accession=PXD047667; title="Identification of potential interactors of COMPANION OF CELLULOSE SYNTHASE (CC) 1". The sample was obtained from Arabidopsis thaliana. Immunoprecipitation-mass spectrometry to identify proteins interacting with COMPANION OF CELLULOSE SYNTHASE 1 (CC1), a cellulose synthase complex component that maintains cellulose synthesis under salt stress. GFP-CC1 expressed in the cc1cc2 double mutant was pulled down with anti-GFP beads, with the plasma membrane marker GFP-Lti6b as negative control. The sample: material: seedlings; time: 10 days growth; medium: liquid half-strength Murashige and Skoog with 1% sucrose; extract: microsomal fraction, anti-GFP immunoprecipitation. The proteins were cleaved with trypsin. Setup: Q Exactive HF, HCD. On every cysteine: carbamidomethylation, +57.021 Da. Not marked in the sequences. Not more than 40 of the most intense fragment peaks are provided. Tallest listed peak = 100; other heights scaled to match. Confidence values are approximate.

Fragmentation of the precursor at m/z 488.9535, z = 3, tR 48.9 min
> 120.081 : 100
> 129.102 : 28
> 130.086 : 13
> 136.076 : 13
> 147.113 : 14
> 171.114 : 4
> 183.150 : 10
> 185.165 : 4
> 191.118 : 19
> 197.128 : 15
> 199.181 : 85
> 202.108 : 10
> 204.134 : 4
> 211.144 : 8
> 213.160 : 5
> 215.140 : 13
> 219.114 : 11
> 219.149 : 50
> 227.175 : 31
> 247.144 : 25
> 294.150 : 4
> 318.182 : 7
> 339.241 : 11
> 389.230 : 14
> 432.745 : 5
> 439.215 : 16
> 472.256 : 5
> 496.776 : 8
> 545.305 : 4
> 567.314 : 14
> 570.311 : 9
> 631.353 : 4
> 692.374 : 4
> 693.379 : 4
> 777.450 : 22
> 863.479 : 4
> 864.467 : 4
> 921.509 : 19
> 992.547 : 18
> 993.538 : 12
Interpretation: IIVFAGSPIKYEK, 99%
Modified residues: none; Molecular formula: C71H113N15O18; Mass error: -0.1 ppm; Matched intensity: 86%; Cleavages seen: 9 of 12; Measured neutral mass: 1463.839 Da; Residues the ladder does not order: P8-I9, Y11-E12
Peak identities: {"120.08": "Imm-F", "129.10": "y1-H2O", "130.09": "y1-NH3", "136.08": "Imm-Y", "147.11": "y1", "183.15": "int PI-CO", "185.17": "int IV-CO", "191.12": "int FA-CO", "199.18": "a2", "211.14": "int PI", "213.16": "int IV", "219.11": "int FA", "219.15": "int VF-CO", "227.18": "b2", "247.14": "int VF", "318.18": "int VFA", "339.24": "int PIK", "389.23": "y6 2+", "432.75": "y7 2+", "439.22": "y3", "496.78": "y9 2+", "567.31": "y4", "570.31": "y10 2+", "777.45": "y6", "921.51": "y8", "992.55": "y9"}